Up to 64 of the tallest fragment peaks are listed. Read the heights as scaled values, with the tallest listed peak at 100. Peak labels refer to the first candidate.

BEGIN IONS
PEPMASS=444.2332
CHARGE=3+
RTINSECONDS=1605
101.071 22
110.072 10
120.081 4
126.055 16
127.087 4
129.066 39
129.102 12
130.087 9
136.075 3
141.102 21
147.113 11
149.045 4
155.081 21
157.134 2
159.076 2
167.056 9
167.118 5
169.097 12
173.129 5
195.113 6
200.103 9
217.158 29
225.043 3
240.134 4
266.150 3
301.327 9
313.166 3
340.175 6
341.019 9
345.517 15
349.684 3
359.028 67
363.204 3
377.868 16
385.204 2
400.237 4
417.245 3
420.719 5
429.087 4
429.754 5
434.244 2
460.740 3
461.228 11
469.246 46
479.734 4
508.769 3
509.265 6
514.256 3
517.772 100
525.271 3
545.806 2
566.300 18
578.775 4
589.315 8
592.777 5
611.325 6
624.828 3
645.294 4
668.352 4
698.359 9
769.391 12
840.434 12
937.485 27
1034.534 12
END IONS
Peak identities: 101.071 -> a2, 110.072 -> imm H, 129.066 -> b2, 141.102 -> internal AP-28, 159.076 -> internal AS, 167.118 -> internal PP-28, 169.097 -> internal AP, 195.113 -> internal PP, 200.103 -> b3, 240.134 -> internal AAP, 266.150 -> internal APP, 349.684 -> y6^2+, 363.204 -> internal APPP, 377.868 -> y11^3+, 385.204 -> y7^2+, 417.245 -> y3, 420.719 -> y8^2+, 469.246 -> y9^2+, 508.769 -> y10-18^2+, 517.772 -> y10^2+, 566.300 -> y11^2+, 611.325 -> y5, 698.359 -> y6, 769.391 -> y7, 840.434 -> y8, 937.485 -> y9, 1034.534 -> y10
Matches: {"GAAPPPAASGHREL": "99%"}
Modified residues: none; Molecular formula: C57H91N19O18; Monoisotopic mass: 1329.6789 Da; Matched intensity: 56%; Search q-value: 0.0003; Cleavage: one end was not made by the enzyme; Residues whose order the peaks leave open: G1-A2, G10-H11, R12-L14

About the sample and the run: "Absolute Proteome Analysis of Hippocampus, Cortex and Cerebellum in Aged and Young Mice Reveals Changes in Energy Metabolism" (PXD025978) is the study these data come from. Species of origin: Mus musculus. Brain regions lysed in SDS; MED FASP digestion with LysC then trypsin without cysteine alkylation; LC-MS/MS on Q Exactive HF; MaxQuant analysis with total protein approach quantification. Sample details: strain: C57BL/10J; extract: SDS lysate, MED FASP LysC and trypsin digest. The digesting enzyme was trypsin. Acquired on Q Exactive HF with HCD.